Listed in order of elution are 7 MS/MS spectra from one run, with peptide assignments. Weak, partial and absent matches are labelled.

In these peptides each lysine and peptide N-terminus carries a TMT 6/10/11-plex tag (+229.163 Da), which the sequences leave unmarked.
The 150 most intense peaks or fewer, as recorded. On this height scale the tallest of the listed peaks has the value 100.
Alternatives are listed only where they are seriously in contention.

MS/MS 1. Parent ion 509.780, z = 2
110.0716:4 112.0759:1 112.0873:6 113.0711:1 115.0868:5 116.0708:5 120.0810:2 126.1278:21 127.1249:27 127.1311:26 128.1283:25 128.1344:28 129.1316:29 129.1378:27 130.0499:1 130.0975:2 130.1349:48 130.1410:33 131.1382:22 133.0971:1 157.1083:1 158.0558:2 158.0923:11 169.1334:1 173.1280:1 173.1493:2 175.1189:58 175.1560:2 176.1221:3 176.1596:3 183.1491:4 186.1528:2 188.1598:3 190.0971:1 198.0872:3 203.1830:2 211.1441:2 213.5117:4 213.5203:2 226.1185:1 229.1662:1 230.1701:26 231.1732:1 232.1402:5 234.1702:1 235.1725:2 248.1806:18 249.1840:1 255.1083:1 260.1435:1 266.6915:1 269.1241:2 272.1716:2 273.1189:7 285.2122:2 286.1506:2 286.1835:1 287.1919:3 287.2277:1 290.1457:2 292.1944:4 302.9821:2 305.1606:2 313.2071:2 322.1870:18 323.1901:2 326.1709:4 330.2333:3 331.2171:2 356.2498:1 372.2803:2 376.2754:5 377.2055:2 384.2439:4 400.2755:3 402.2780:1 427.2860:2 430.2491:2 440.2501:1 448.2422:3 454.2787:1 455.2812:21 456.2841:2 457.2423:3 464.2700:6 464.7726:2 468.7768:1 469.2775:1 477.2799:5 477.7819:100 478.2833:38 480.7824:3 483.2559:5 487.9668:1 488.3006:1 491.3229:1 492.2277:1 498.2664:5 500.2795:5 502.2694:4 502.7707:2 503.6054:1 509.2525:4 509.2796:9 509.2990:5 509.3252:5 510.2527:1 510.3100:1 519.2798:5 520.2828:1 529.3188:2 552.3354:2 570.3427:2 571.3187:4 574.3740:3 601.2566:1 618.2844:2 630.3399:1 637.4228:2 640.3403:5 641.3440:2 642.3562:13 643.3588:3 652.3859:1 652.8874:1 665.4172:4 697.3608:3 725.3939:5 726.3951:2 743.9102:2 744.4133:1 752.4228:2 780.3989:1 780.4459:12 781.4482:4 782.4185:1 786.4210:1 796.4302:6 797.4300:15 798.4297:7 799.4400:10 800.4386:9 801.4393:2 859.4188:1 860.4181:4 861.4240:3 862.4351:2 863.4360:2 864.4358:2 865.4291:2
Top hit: M(ox)AAPIDR
Est. probability: 0.65
Matched peaks: p-CH4SO++ (477.7819), y1 (175.1189), reporter (130.1349), p-CH4SO++ 13C (478.2833), reporter (130.1410), reporter (129.1316), reporter (128.1344), reporter (129.1378), reporter (127.1249), cleaved tag (230.1701), reporter (127.1311), reporter (128.1283), reporter (131.1382), reporter (126.1278), b3-CH4SO (455.2812), y6 (642.3562), b6-CH4SO (780.4459), y1-NH3 (158.0923), y2-NH3 (273.1189), Imm-R-NH3 (112.0873), b3 (519.2798), y4 (500.2795), y4-NH3 (483.2559), b5-CH4SO (665.4172), b2-CH4SO (384.2439), y5 (571.3187), int(PID) (326.1709), b6-CH4SO 13C (781.4482), b2 (448.2422), y6 13C (643.3588), y1 13C (176.1221), b1 (377.2055), b3-CH4SO 13C (456.2841), b4-CH4SO (552.3354), y2 (290.1457), cleaved tag 13C (231.1732), y1-H2O (157.1083), b3 13C (520.2828)

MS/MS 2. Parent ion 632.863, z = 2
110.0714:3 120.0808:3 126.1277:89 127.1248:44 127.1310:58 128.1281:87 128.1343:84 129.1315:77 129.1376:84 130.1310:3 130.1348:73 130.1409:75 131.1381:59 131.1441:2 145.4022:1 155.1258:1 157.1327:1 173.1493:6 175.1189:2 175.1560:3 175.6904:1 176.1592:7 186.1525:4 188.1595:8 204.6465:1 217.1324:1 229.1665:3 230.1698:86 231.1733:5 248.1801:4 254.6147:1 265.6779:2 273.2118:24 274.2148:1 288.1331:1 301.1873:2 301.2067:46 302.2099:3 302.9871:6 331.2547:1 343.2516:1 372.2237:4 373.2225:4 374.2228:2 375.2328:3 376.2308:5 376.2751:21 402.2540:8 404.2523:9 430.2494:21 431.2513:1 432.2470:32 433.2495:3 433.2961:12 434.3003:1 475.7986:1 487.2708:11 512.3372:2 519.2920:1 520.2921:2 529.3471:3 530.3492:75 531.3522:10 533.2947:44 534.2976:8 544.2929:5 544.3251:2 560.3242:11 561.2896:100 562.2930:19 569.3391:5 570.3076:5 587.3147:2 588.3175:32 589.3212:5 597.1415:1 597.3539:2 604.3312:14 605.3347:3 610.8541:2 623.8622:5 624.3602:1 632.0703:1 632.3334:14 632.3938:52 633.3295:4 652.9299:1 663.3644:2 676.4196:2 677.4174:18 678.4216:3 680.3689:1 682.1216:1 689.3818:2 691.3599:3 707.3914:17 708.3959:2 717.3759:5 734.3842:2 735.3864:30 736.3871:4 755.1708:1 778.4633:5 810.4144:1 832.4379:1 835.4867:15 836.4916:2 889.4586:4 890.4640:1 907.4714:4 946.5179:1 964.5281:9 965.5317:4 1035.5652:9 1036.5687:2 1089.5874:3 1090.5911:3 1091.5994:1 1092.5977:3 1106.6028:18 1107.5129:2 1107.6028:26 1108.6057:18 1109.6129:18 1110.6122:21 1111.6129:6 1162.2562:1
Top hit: AMTW(ox)PGK
Est. probability: 0.30
Matched peaks: reporter (126.1277), reporter (128.1281), cleaved tag (230.1698), reporter (128.1343), reporter (129.1376), reporter (129.1315), reporter (130.1409), y3 (530.3492), reporter (130.1348), reporter (131.1381), reporter (127.1310), b1 (301.2067), b3 (533.2947), reporter (127.1248), b2 (432.2470), a1 (273.2118), y1 (376.2751), y2 (433.2961), y3 13C (531.3522), a2 (404.2523), b3 13C (534.2976), cleaved tag 13C (231.1733), b2 13C (433.2495), reporter (130.1310), b1 13C (302.2099), reporter (131.1441), y3-H2O (512.3372), y2 13C (434.3003), a1 13C (274.2148)

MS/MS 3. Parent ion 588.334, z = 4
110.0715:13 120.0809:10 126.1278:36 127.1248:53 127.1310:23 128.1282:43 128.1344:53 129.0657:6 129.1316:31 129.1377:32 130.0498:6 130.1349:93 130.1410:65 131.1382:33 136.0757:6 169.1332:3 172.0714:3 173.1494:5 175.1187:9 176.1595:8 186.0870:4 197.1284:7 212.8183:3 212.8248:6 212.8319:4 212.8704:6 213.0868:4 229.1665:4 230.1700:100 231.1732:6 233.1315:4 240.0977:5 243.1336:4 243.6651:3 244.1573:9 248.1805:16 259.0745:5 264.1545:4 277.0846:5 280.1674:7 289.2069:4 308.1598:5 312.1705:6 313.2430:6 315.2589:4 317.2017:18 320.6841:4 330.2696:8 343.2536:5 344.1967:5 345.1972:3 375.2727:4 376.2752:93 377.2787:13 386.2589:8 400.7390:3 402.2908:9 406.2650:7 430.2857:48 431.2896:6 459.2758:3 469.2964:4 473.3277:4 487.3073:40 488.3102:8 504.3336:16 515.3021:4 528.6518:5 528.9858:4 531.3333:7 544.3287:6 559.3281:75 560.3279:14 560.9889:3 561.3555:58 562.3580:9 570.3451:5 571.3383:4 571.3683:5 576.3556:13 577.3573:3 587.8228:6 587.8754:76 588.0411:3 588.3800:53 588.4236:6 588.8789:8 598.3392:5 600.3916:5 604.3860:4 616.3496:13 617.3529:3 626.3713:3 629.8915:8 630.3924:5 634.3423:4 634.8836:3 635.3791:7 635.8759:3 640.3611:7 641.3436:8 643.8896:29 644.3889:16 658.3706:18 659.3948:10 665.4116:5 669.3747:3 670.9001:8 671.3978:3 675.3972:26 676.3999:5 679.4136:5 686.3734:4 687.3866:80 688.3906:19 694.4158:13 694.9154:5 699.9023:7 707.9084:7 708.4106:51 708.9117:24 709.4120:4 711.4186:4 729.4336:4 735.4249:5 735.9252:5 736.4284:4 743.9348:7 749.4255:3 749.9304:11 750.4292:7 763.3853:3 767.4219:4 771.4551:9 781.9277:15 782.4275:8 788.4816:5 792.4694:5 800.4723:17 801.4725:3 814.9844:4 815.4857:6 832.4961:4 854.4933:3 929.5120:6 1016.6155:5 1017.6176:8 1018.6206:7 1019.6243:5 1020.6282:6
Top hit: AVTELGRRSAEYLNGQK
Est. probability: 0.85
Matched peaks: cleaved tag (230.1700), y1 (376.2752), reporter (130.1349), reporter (130.1410), y3 (561.3555), reporter (127.1248), reporter (128.1344), reporter (128.1282), y2-NH3 (487.3073), reporter (126.1278), reporter (131.1382), reporter (129.1377), reporter (129.1316), y4 (675.3972), reporter (127.1310), y4-NH3 (658.3706), b6 (800.4723), y2 (504.3336), b12++ (781.9277), y1 13C (377.2787), y5-NH3 (771.4551), y3 13C (562.3580), y2-NH3++ (244.1573), b12++ 13C (782.4275), y2-NH3 13C (488.3102), y3-NH3 (544.3287), cleaved tag 13C (231.1732), Imm-Y (136.0757), y4 13C (676.3999), y5 (788.4816), a3 (473.3277), y11-NH3++ (767.4219), b6 13C (801.4725)

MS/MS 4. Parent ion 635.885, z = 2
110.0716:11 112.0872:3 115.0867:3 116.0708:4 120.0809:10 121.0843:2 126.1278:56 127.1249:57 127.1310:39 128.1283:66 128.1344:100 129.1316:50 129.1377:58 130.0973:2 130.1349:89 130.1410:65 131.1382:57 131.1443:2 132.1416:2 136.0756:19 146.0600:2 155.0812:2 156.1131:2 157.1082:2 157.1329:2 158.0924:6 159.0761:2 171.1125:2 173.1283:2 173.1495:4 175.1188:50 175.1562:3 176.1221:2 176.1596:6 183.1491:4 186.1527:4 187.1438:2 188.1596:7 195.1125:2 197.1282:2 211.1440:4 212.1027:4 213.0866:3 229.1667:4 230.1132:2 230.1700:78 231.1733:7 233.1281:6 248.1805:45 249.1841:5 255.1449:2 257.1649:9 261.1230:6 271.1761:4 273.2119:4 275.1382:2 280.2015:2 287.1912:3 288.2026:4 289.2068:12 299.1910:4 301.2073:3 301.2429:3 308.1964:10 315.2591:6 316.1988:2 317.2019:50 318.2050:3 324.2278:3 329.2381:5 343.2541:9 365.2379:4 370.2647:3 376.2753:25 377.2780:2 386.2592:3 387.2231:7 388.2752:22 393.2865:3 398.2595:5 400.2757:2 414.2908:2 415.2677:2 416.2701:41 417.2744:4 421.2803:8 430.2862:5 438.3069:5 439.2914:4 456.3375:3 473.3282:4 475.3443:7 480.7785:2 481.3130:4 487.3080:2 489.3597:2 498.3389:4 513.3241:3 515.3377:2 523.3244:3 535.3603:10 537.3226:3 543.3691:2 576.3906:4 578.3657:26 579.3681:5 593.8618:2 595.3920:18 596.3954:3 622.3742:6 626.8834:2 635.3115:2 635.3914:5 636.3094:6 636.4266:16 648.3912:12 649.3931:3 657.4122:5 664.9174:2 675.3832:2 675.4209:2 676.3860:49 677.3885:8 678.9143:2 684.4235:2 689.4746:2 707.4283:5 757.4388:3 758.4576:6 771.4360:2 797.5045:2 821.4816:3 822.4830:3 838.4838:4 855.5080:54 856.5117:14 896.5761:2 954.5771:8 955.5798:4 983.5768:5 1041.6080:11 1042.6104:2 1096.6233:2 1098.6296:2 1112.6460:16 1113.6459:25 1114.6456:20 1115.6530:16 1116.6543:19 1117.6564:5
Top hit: VTTNLPQLR
Est. probability: 0.55
Matched peaks: reporter (128.1344), reporter (130.1349), cleaved tag (230.1700), reporter (128.1283), reporter (130.1410), reporter (129.1377), reporter (131.1382), reporter (127.1249), reporter (126.1278), b6 (855.5080), y1 (175.1188), reporter (129.1316), reporter (127.1310), b6 13C (856.5117), y4++ (257.1649), cleaved tag 13C (231.1733), y1-NH3 (158.0924), b5 (758.4576), b2 (430.2862), b7 (983.5768), b1 (329.2381), a7 (955.5798), y2 (288.2026), y2-NH3 (271.1761), b6-NH3 (838.4838), y4 (513.3241), Imm-R-NH3 (112.0872), a1 (301.2429), p-H2O++ (626.8834), y1 13C (176.1221), y1-H2O (157.1082), reporter 13C (132.1416), reporter (131.1443)

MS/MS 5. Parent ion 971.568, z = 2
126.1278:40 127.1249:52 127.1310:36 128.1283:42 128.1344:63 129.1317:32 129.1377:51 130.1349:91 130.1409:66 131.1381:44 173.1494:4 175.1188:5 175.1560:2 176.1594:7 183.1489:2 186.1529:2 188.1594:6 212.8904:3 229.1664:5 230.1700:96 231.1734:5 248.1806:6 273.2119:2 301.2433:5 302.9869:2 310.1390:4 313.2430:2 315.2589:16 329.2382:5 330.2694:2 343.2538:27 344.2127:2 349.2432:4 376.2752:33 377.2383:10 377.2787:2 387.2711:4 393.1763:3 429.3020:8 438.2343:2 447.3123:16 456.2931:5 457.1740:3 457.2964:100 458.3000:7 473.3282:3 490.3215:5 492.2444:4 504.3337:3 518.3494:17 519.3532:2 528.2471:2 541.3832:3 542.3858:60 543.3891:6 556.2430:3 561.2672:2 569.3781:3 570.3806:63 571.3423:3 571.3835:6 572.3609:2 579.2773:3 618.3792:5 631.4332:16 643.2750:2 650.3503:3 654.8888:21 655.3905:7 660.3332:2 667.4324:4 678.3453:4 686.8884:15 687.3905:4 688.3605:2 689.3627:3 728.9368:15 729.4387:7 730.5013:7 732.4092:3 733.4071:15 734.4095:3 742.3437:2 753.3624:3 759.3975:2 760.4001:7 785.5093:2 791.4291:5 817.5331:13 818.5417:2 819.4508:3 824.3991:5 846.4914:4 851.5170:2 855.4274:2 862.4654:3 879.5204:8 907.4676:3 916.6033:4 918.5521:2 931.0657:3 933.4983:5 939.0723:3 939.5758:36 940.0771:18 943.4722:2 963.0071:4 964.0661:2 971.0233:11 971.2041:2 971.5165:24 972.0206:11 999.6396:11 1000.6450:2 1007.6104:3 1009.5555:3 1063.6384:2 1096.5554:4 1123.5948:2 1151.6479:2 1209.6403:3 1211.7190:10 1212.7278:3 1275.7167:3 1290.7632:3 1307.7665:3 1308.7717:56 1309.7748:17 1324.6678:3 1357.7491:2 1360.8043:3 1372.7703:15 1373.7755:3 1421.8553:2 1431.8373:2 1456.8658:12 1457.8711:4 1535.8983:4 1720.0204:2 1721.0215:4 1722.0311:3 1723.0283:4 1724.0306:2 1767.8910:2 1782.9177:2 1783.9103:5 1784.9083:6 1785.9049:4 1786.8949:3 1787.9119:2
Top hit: INIPPDM(ox)VSVLAAK
Est. probability: 0.99
Matched peaks: b2 (457.2964), cleaved tag (230.1700), reporter (130.1349), reporter (130.1409), reporter (128.1344), b3 (570.3806), a3 (542.3858), y11-CH4SO (1308.7717), reporter (127.1249), reporter (129.1377), reporter (131.1381), reporter (128.1283), reporter (126.1278), reporter (127.1310), p-CH4SO++ (939.5758), y1 (376.2752), reporter (129.1317), b1 (343.2538), y11-CH4SO++ (654.8888), p-CH4SO++ 13C (940.0771), y3 (518.3494), y11-CH4SO 13C (1309.7748), y2 (447.3123), y4 (631.4332), a1 (315.2589), y11++ (686.8884), y11 (1372.7703), y6 (817.5331), y8-CH4SO (999.6396), y10-CH4SO (1211.7190), b6 (879.5204), a2 (429.3020), y5 (730.5013), y11-CH4SO++ 13C (655.3905), b2 13C (458.3000), b3 13C (571.3835), a3 13C (543.3891), cleaved tag 13C (231.1734), y11++ 13C (687.3905), int(PPD) (310.1390), y7 (916.6033), b4 (667.4324), y13-CH4SO (1535.8983), int(PPDM(ox)V) (556.2430), y11 13C (1373.7755), y10 (1275.7167), y10-CH4SO 13C (1212.7278), b11-CH4SO (1360.8043), int(PPDM(ox)) (457.1740), y1 13C (377.2787), b12-CH4SO (1431.8373), a6 (851.5170), y8-CH4SO 13C (1000.6450), y12-CH4SO (1421.8553), y6 13C (818.5417), y8 (1063.6384), int(PPDM(ox)VS) (643.2750), y3 13C (519.3532)
Looks chimeric with: FLQDIYNSNNQK, charge 2, m/z 971.52; its peaks: b2 (490.3215), y2 (504.3337), b3 (618.3792), b4 (733.4071), y5 (819.4508), b5 (846.4914), y6 (933.4983), b6 (1009.5555), y7 (1096.5554), b7 (1123.5948), y8 (1209.6403), b9 (1324.6678)

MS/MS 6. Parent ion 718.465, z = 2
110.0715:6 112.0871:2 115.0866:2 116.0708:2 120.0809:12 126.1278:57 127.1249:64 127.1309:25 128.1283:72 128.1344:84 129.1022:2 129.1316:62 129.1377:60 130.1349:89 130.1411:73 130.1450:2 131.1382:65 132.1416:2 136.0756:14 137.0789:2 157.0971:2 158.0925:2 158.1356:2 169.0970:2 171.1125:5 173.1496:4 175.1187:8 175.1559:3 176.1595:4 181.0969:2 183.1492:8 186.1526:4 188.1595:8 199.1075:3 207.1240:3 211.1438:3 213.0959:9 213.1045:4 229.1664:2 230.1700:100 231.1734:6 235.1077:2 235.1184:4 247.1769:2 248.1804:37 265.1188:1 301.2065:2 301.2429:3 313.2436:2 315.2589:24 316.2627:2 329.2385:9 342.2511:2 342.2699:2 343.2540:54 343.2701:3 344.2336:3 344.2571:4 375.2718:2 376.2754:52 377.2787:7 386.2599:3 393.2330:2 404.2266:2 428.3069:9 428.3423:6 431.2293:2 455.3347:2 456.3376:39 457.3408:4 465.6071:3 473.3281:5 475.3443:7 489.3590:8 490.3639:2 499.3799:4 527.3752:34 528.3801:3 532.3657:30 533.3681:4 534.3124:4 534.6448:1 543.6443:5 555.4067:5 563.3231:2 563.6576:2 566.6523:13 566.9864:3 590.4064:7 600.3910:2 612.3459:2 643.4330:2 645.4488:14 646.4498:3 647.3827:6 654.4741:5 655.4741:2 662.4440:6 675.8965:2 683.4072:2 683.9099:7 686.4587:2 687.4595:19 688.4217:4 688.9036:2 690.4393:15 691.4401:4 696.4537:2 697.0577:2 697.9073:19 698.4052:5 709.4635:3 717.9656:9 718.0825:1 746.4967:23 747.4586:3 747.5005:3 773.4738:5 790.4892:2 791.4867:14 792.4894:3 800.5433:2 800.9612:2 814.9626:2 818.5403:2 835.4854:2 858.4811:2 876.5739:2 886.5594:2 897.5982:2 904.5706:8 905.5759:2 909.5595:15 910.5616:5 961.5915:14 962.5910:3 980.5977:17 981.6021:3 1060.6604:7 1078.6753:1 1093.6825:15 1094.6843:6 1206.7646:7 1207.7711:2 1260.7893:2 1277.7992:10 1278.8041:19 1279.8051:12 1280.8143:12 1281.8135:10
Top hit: LLGYVATLK
Est. probability: 0.45
Matched peaks: cleaved tag (230.1700), reporter (130.1349), reporter (128.1344), reporter (130.1411), reporter (128.1283), reporter (131.1382), reporter (127.1249), reporter (129.1316), reporter (129.1377), reporter (126.1278), b1 (343.2540), y1 (376.2754), b2 (456.3376), reporter (127.1309), a1 (315.2589), y7 (980.5977), y8 (1093.6825), Imm-Y (136.0756), y2 (489.3590), b8 (1060.6604), y3 (590.4064), y1 13C (377.2787), a2 (428.3423), cleaved tag 13C (231.1734), y8 13C (1094.6843), b2 13C (457.3408), b1 13C (344.2571), p-H2O++ (709.4635), y7 13C (981.6021), a1 13C (316.2627), reporter (130.1450), y2 13C (490.3639), y4-H2O (643.4330), Imm-Y 13C (137.0789), reporter 13C (132.1416)

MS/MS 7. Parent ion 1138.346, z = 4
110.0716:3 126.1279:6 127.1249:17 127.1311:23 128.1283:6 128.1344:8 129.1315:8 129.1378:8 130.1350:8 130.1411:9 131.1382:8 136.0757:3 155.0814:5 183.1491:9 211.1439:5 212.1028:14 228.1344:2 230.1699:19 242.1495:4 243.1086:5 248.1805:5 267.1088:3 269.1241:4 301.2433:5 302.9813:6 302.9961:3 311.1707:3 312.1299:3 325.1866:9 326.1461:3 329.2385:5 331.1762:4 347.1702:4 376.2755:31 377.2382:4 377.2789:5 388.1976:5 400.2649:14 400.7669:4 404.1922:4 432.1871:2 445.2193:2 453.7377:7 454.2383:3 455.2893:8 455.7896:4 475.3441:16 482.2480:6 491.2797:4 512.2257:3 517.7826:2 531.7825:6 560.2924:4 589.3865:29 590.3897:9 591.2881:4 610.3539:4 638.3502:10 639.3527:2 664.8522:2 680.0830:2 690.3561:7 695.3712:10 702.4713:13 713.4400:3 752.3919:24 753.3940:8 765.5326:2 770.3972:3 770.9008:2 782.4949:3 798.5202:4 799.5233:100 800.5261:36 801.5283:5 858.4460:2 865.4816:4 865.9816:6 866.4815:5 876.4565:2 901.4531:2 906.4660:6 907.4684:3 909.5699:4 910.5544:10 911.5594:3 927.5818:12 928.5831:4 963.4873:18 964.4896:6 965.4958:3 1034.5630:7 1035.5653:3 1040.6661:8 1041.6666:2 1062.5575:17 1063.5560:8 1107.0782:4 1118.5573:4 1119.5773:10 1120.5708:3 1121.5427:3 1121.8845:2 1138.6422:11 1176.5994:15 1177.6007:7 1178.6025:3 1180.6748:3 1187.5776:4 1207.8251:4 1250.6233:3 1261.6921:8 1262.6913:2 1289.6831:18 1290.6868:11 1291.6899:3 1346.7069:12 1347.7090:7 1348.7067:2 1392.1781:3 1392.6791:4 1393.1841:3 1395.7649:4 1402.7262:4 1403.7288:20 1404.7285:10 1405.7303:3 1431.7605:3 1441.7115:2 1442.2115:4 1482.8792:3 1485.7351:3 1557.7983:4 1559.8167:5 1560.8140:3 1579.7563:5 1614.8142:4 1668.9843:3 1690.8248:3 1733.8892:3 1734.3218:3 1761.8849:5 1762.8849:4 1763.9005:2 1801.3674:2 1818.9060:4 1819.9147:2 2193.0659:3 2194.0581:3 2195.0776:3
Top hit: FGGFGGPGGVGGLGGPGGFGPGGYPGGIHEVSVNQSLLQPLNVK
Est. probability: 0.90
Matched peaks: y5 (799.5233), y5 13C (800.5261), y1 (376.2755), y3 (589.3865), b6 (752.3919), reporter (127.1311), b15 (1403.7288), cleaved tag (230.1699), b9 (963.4873), b13 (1289.6831), b10 (1062.5575), reporter (127.1249), y2 (475.3441), b12 (1176.5994), int(GGP) (212.1028), y5++ (400.2649), y4 (702.4713), y6 (927.5818), b14 (1346.7069), b13 13C (1290.6868), b11 (1119.5773), b15 13C (1404.7285), b4 (638.3502), y6-NH3 (910.5544), b5 (695.3712), int(PL-CO) (183.1491), y3 13C (590.3897), reporter (130.1411), int(PLN) (325.1866), reporter (129.1378), reporter (131.1382), reporter (129.1315), y7 (1040.6661), b10 13C (1063.5560), reporter (128.1344), a13 (1261.6921), b6 13C (753.3940), reporter (130.1350), b12 13C (1177.6007), a10 (1034.5630), b14 13C (1347.7090), reporter (126.1279), reporter (128.1283), b9 13C (964.4896), b8 (906.4660), y1 13C (377.2789), y5 13C2 (801.5283), int(PL) (211.1439), int(GP) (155.0814), b19 (1761.8849), int(NQ) (243.1086), b19 13C (1762.8849), int(PGGIHE) (591.2881), b17 (1557.7983), b30++ 13C (1392.6791), b1 (377.2382), int(GGPG) (269.1241), int(LQ) (242.1495), y5++ 13C (400.7669), b20 (1818.9060), b3 (491.2797), a4 (610.3539), b18 (1614.8142), b31++ 13C (1442.2115), y6 13C (928.5831), int(PGGV) (311.1707), y6-NH3 13C (911.5594), a19 (1733.8892), a10 13C (1035.5653), b11 13C (1120.5708), b8 13C (907.4684), b24 (2193.0659), y13 (1668.9843), b24 13C2 (2195.0776), b15 13C2 (1405.7303), Imm-H (110.0716), y5-NH3 (782.4949), b36-NH3++ (1690.8248), Imm-Y (136.0757), b9 13C2 (965.4958), b24 13C (2194.0581), int(HE) (267.1088), b12 13C2 (1178.6025), y11 (1482.8792), b13 13C2 (1291.6899), b30++ 13C2 (1393.1841), b30++ (1392.1781), b31++ (1441.7115), y7 13C (1041.6666), b19 13C2 (1763.9005), int(LN) (228.1344), b4 13C (639.3527), b20 13C (1819.9147), b14 13C2 (1348.7067), a13 13C (1262.6913)

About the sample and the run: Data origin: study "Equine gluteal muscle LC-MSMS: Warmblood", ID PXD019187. Sample species: Equus caballus. Conditions of this sample: strain: Warmblood; material: gluteus medius muscle; mixed groups: myofibrillar myopathy and control horses in one TMT10 set; extract: RIPA buffer protein extract, tryptic peptides. Protease used: trypsin. The mass spectrometer used for acquisition was Q Exactive HF.